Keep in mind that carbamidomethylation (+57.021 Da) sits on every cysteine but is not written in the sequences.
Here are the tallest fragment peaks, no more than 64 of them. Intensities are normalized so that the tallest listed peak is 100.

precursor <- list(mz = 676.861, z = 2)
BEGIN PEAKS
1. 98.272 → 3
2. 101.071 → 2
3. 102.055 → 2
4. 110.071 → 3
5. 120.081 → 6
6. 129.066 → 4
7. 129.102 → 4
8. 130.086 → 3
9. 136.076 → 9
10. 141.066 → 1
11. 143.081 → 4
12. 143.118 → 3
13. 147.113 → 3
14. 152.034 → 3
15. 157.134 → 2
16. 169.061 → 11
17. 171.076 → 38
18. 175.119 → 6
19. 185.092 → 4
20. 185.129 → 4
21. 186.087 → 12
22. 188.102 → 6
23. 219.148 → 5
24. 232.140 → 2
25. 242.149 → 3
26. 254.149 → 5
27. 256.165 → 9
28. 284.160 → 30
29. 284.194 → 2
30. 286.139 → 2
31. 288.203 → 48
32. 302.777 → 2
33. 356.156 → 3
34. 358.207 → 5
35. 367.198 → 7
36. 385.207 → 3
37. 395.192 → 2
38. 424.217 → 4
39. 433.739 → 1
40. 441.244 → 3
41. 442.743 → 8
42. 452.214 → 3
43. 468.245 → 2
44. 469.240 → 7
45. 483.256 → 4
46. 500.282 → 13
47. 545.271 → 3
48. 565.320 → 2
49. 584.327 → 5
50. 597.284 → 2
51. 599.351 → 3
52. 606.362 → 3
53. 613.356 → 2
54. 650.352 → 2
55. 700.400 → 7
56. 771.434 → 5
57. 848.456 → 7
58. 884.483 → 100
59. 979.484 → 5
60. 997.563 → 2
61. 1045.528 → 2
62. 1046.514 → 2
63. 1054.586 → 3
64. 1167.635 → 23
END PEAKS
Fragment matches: 101.071 immonium Q; 143.081 internal-P(+15.99)G-CO; 169.061 b2-NH3; 171.076 internal-P(+15.99)G; 175.119 y1; 185.092 internal-P(+15.99)A; 186.087 b2; 284.160 internal-P(+15.99)GL; 286.139 internal-P(+15.99)AT; 288.203 y2; 356.156 b4; 385.207 internal-P(+15.99)ATV; 433.739 y8-H2O++; 441.244 a5; 442.743 y8++; 452.214 b5-NH3; 468.245 internal-P(+15.99)GLP(+15.99)A; 469.240 b5; 483.256 y4-NH3; 500.282 y4; 584.327 y11++; 597.284 internal-P(+15.99)ATVPD; 599.351 y5; 700.400 y6; 771.434 y7; 884.483 y8; 997.563 y9; 1054.586 y10; 1167.635 y11
Possible identities:
#1 GQP(+15.99)GLP(+15.99)ATVPDIR [0.90]
Modified residues: oxidation on P3 and oxidation on P6; Formula: C58H97N17O20; Calculated mass: 1351.7096 Da; Share of listed intensity explained: 73%; Precursor neutral mass: 1351.707 Da; Order not fixed by the main ion series: G1-Q2, P10-D11

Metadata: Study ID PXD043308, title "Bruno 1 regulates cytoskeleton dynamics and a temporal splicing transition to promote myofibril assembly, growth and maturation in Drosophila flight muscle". Sample: Drosophila melanogaster. Sample conditions: material: flight muscle. The proteins were cleaved with trypsin. Peptides were fragmented with HCD and the spectra were recorded on Q Exactive HF.